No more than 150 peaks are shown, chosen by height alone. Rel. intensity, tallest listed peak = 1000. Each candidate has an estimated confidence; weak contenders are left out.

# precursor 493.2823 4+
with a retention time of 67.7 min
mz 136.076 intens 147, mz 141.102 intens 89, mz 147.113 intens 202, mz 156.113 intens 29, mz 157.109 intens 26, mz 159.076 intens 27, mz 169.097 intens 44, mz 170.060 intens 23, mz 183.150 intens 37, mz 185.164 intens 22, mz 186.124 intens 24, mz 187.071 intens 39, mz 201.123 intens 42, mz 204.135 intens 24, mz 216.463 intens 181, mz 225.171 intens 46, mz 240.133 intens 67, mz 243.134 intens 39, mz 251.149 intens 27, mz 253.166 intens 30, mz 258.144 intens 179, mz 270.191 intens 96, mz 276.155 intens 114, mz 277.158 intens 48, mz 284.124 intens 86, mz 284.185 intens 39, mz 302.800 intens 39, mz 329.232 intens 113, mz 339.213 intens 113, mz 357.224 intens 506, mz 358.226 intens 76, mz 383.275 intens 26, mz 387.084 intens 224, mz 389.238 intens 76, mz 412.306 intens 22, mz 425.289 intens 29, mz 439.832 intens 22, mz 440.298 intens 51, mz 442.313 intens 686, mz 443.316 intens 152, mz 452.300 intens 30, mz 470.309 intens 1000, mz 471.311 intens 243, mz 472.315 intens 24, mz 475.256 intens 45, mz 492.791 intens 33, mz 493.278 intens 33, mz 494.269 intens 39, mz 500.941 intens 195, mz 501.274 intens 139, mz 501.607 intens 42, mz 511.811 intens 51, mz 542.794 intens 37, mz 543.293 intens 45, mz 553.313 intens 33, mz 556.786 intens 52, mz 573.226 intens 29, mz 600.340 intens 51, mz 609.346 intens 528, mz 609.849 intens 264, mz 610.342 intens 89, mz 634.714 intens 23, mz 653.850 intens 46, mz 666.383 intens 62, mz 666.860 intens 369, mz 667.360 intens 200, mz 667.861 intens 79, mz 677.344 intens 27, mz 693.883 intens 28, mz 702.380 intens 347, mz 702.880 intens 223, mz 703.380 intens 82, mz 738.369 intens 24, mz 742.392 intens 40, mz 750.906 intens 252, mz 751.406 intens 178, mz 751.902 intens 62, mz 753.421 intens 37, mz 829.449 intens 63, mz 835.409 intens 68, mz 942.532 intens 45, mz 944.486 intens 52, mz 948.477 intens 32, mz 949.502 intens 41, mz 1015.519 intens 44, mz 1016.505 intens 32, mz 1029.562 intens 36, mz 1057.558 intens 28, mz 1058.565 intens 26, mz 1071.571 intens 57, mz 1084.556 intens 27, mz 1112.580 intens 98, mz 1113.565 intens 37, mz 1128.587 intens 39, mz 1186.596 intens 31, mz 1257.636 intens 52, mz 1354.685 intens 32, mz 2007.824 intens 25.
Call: RLSLPADIRLPEGYLEK
Confidence: 99%
Molecular formula: C89H148N24O26 | Calculated mass: 1969.0997 Da | Precursor error: +0.2 ppm | Cleavages seen: 12 of 16 | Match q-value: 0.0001 | From protein: Cyclin-dependent kinase 16 (Cdk16, Q04735) | Taxon: Mus musculus | Order not shown by the fragments: R1-L2, I8-R9, E12-Y14
Peak identities: 147.113 y1 | 276.155 y2 | 389.238 y3 | 738.369 y6 | 835.409 y7 | 609.346 y10++ | 666.860 y11++ | 702.380 y12++ | 750.906 y13++ | 500.941 y13+++ | 270.191 b2 | 357.224 b3 | 470.309 b4 | 284.185 b5++ | 753.421 b7 | 511.811 b9++ | 258.144 y2-H2O | 600.340 y10-H2O++ | 742.392 y13-NH3++ | 253.166 b2-NH3 | 339.213 b3-H2O | 452.300 b4-H2O | 329.232 a3 | 442.313 a4 | 493.278 precursor++++ | 141.102 internal PA-CO | 159.076 internal AD-CO | 169.097 internal PA | 187.071 internal AD | 201.123 internal LS | 243.134 internal LE | 284.124 internal PAD | 383.275 internal IRL | 136.076 Imm-Y | 277.158 y2 M+1 | 358.226 b3 M+1 | 443.316 a4 M+1 | 471.311 b4 M+1 | 472.315 b4 M+2 | 501.274 y13+++ M+1 | 501.607 y13+++ M+2 | 609.849 y10++ M+1 | 667.360 y11++ M+1 | 667.861 y11++ M+2 | 702.880 y12++ M+1 | 703.380 y12++ M+2 | 751.406 y13++ M+1 | 751.902 y13++ M+2

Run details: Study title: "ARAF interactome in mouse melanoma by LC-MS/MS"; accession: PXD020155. Sample source (organism): Mus musculus. Recorded for this sample: strain: NRAS-mutated mouse melanoma cells; material: cultured melanoma cells; medium: HAM F-12 with 10% fetal bovine serum; extract: anti-ARAF immunoprecipitation, on-bead tryptic digest. Enzyme: trypsin. Instrument: Q Exactive HF-X, HCD.